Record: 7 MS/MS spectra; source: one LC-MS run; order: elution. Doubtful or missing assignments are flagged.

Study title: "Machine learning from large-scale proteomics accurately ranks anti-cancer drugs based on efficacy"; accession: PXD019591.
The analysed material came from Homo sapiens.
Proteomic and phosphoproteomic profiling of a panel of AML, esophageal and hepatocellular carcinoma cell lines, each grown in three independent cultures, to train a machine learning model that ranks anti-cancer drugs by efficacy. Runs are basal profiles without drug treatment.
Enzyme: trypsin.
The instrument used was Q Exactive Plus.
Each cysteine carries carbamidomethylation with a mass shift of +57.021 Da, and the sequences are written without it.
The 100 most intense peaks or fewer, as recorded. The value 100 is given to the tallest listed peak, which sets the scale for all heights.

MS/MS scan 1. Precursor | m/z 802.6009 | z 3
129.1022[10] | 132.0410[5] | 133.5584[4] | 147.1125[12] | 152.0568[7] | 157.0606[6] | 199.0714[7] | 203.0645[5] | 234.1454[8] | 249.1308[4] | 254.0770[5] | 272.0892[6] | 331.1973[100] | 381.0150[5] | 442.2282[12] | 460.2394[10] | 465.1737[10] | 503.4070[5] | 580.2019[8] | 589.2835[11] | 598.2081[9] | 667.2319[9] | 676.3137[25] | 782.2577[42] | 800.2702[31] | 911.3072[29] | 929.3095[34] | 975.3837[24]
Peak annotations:
147.1125,y1 +K
234.1454,y2 +S
331.1973,y3 +P
460.2394,y4 +E
589.2835,y5 +E
676.3137,y6 +S
598.2081,b5
800.2702,b7 +SD
929.3095,b8 +E
129.1022,y1-H2O
442.2282,y4-H2O
975.3837,y9-H3PO4
199.0714,b2-H2O
465.1737,b4-H2O
580.2019,b5-H2O
667.2319,b6-H2O
782.2577,b7-H2O
911.3072,b8-H2O
203.0645,internal DS
Proposed peptides: {"ESEHDSDESSDDDS[Phospho]DSEEPSK": 0.75, "ESEHDSDESS[Phospho]DDDSDSEEPSK": 0.15, "ESEHDSDES[Phospho]SDDDSDSEEPSK": 0.10}
Protein match: Receptor-type tyrosine-protein phosphatase C (PTPRC, P08575) | Residues: 996-1016 | Taxon: Homo sapiens

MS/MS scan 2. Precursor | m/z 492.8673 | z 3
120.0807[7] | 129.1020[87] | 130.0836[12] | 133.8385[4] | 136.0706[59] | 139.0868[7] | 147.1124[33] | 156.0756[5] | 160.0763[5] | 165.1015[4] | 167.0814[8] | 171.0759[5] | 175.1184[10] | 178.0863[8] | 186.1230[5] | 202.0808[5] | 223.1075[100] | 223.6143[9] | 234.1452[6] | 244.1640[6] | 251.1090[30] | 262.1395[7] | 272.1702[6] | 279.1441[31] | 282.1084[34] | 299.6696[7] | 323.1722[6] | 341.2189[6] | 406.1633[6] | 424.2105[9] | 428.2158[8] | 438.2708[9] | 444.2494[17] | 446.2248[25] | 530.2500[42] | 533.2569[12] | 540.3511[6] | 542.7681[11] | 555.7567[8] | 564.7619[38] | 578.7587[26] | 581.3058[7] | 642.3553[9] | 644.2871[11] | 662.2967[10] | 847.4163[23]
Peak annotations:
147.1124,y1 +K
262.1395,y2 +D
446.2248,y4 +PS
223.6143,y4++
533.2569,y5 +S
662.2967,y6 +E
847.4163,y8 +GK
424.2105,y8++
530.2500,y10++ +PD
129.1020,y1-H2O
130.0836,y1-NH3
428.2158,y4-H2O
644.2871,y6-H2O
564.7619,y11-H3PO4++
223.1075,a2
186.1230,internal GK
Proposed peptides: {"SYS[Phospho]PDGKESPSDK": 0.98}
Mods: phosphorylation on S3 | Bonds covered: 7 of 12 | Protein match: Matrin-3 (MATR3, P43243) | Residues: 596-608 | Taxon: Homo sapiens | Stretches of unproven order: S1-S3, P4-D5, G6-K7, P10-S11

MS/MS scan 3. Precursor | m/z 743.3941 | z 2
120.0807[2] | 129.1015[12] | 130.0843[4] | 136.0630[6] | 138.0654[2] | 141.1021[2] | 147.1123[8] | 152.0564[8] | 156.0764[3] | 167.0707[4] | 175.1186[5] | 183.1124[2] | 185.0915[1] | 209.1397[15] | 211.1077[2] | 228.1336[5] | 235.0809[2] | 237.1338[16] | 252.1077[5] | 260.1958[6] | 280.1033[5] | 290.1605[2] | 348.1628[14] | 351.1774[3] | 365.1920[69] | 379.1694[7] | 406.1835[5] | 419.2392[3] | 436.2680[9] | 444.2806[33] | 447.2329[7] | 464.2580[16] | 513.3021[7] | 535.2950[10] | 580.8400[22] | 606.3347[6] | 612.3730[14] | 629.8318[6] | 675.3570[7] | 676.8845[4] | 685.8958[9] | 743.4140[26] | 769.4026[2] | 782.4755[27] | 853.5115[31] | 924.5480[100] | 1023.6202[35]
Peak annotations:
147.1123,y1 +K
260.1958,y2 +L
444.2806,y4 +PS
629.8318,y12++
228.1336,b2 +LN
365.1920,b3 +H
464.2580,b4 +V
535.2950,b5 +A
606.3347,b6 +A
129.1015,y1-H2O
130.0843,y1-NH3
513.3021,y5-H3PO4
612.3730,y6-H3PO4
782.4755,y8-H3PO4
853.5115,y9-H3PO4
924.5480,y10-H3PO4
1023.6202,y11-H3PO4
580.8400,y12-H3PO4++
211.1077,b2-NH3
348.1628,b3-NH3
447.2329,b4-NH3
436.2680,a4
185.0915,internal PS
209.1397,internal HV-CO
237.1338,internal HV
252.1077,internal NH
351.1774,internal NHV
Proposed peptides: {"LNHVAAGLVS[Phospho]PSLK": 0.99}
Mods: phosphorylation on S10 | Bonds covered: 8 of 13 | Protein match: Serine/arginine-rich splicing factor 11 (SRSF11, Q05519) | Residues: 198-211 | Taxon: Homo sapiens | Stretches of unproven order: L1-N2, G7-S10, P11-S12

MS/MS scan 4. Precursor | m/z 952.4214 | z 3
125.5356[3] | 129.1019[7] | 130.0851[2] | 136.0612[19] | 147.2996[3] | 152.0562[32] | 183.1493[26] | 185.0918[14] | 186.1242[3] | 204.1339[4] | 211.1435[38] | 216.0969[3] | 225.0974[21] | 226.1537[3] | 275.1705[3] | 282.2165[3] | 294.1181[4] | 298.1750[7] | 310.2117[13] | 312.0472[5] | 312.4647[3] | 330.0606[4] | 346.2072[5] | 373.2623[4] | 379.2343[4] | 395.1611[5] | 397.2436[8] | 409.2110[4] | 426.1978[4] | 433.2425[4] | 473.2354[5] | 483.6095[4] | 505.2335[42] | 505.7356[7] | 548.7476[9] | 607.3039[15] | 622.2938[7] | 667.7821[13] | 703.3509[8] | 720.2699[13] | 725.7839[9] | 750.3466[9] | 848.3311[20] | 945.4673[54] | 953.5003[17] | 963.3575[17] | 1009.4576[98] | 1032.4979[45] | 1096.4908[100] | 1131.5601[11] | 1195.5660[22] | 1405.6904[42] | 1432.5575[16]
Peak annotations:
204.1339,y2 +GK
275.1705,y3 +A
346.2072,y4 +A
433.2425,y5 +S
607.3039,y7 +SS
1009.4576,y11
505.2335,y11++
1096.4908,y12 +S
548.7476,y12++
1195.5660,y13 +V
1405.6904,y15 +PL
703.3509,y15++
225.0974,b2 +SH
720.2699,b7
848.3311,b8 +Q
963.3575,b9 +D
725.7839,b14++
129.1019,y1-H2O
130.0851,y1-NH3
186.1242,y2-H2O
945.4673,y11-CH4SO
473.2354,y11-CH4SO++
1032.4979,y12-CH4SO
1131.5601,y13-CH4SO
294.1181,b3-H3PO4
622.2938,b7-H3PO4
750.3466,b8-H3PO4
1432.5575,b14-H2O
183.1493,internal PL-CO
185.0918,internal SP
211.1435,internal PL
216.0969,internal QS
298.1750,internal SPL
310.2117,internal PLV
397.2436,internal SPLV
505.7356,y11++ M+1
Proposed peptides: {"SHS[Phospho]TGGLQDTGNQSPLVSPSAM[Oxidation]SSSAAGK": 0.80, "SHST[Phospho]GGLQDTGNQSPLVSPSAM[Oxidation]SSSAAGK": 0.15}
Protein match: Neuron navigator 3 (NAV3, Q8IVL0) | Residues: 1446-1474 | Taxon: Homo sapiens

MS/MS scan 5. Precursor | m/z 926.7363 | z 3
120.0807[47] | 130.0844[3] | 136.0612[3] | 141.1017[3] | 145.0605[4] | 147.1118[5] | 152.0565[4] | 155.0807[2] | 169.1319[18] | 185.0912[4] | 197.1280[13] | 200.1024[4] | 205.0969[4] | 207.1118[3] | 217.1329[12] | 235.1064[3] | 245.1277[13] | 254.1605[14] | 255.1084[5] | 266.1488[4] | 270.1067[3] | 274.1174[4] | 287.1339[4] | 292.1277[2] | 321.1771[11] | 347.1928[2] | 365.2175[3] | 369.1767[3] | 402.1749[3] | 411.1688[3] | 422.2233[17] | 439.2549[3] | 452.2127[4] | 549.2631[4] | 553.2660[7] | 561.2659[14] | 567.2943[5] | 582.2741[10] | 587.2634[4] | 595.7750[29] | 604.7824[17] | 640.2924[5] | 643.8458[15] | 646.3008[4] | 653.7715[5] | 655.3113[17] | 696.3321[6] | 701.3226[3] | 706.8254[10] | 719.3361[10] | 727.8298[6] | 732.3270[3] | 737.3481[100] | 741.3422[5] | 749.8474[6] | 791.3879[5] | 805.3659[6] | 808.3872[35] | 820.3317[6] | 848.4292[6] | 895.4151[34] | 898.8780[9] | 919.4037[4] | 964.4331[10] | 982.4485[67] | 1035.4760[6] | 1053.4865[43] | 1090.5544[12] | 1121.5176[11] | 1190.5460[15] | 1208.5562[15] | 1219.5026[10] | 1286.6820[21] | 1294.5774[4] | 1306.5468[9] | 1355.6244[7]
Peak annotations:
147.1118,y1 +K
321.1771,y3 +SS
422.2233,y4 +T
553.2660,y5 +M
640.2924,y6 +S
737.3481,y7 +P
369.1767,y7++
808.3872,y8 +A
895.4151,y9 +S
982.4485,y10 +S
1053.4865,y11 +A
245.1277,b2 +FP
567.2943,b5 +PPQ
696.3321,b6 +E
1219.5026,b10
1306.5468,b11 +S
130.0844,y1-NH3
719.3361,y7-H2O
964.4331,y10-H2O
1035.4760,y11-H2O
582.2741,y12-H2O++
727.8298,y15-H2O++
1121.5176,b10-H3PO4
1208.5562,b11-H3PO4
1355.6244,b12-H3PO4
217.1329,a2
145.0605,internal GS
185.0912,internal PS
200.1024,internal QA
205.0969,internal FG
207.1118,internal SF-CO
235.1064,internal SF
274.1174,internal SFG-H2O
287.1339,internal SQA
292.1277,internal SFG
452.2127,internal PPQE
549.2631,internal PPPQE
120.0807,Imm-F
Proposed peptides: {"FPPPQELS[Phospho]QDSFGSQASSAPSMTSSK": 0.98}
Mods: phosphorylation on S8 | Bonds covered: 15 of 25 | Protein match: AT-rich interactive domain-containing protein 1A (ARID1A, O14497) | Residues: 597-622 | Taxon: Homo sapiens | Stretches of unproven order: F1-P2, P3-Q5, L7-D10, F12-Q15

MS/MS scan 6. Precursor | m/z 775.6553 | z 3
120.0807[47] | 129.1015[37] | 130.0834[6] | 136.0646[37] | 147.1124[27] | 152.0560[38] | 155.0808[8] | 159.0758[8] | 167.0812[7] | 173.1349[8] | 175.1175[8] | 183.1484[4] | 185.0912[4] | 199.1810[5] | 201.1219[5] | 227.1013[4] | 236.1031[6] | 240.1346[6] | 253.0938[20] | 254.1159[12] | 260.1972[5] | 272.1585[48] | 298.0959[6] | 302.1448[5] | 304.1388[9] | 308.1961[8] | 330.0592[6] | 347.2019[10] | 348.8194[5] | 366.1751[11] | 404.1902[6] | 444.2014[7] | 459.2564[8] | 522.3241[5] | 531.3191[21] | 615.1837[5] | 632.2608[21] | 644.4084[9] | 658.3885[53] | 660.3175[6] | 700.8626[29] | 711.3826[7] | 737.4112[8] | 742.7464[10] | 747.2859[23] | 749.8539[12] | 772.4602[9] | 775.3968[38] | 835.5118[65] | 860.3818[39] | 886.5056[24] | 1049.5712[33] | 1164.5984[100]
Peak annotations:
147.1124,y1 +K
444.2014,y3 +HC
632.2608,y5 +GM
747.2859,y6 +D
860.3818,y7 +I
129.1015,y1-H2O
130.0834,y1-NH3
167.0812,b2-H3PO4
254.1159,b3-H3PO4
120.0807,Imm-F
Proposed peptides: {"S[Phospho]PSYTNDSTATFIIDGMHCK": 0.55, "SPSYTNDSTAT[Phospho]FIIDGMHCK": 0.10, "SPS[Phospho]YTNDSTATFIIDGMHCK": 0.10}

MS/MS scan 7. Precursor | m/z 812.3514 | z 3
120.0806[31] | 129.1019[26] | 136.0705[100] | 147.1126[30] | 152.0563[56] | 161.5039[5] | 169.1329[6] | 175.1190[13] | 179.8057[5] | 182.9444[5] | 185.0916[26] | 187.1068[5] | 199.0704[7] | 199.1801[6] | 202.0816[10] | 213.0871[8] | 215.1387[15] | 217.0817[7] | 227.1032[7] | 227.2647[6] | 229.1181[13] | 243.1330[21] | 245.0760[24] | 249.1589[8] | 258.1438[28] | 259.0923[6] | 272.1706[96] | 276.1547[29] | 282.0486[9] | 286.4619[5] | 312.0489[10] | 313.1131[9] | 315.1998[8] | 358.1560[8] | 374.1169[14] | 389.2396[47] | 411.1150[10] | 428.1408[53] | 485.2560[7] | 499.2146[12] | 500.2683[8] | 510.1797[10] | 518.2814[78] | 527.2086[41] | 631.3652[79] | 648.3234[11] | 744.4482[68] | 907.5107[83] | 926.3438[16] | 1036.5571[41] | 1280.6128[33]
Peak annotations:
147.1126,y1 +K
276.1547,y2 +E
389.2396,y3 +L
518.2814,y4 +E
631.3652,y5 +I
744.4482,y6 +L
907.5107,y7 +Y
1036.5571,y8 +E
1280.6128,y10 +DE
282.0486,b2 +S[Phospho]N
129.1019,y1-H2O
258.1438,y2-H2O
500.2683,y4-H2O
313.1131,b3-H3PO4
428.1408,b4-H3PO4
527.2086,b5-H3PO4
199.0704,internal SE-H2O
202.0816,internal NS
215.1387,internal EL-CO
217.0817,internal SE
229.1181,internal LD
243.1330,internal EL
245.0760,internal ED
259.0923,internal EE
374.1169,internal DEE
485.2560,internal IELE
Proposed peptides: {"S[Phospho]NEDVNSSELDEEYLIELEK": 0.85, "SNEDVNSS[Phospho]ELDEEYLIELEK": 0.05}
Mods: phosphorylation on S1 | Bonds covered: 10 of 19 | Protein match: Tetratricopeptide repeat protein 1 (TTC1, Q99614) | Residues: 83-102 | Taxon: Homo sapiens | Stretches of unproven order: S1-N2, E3-L10, D11-E12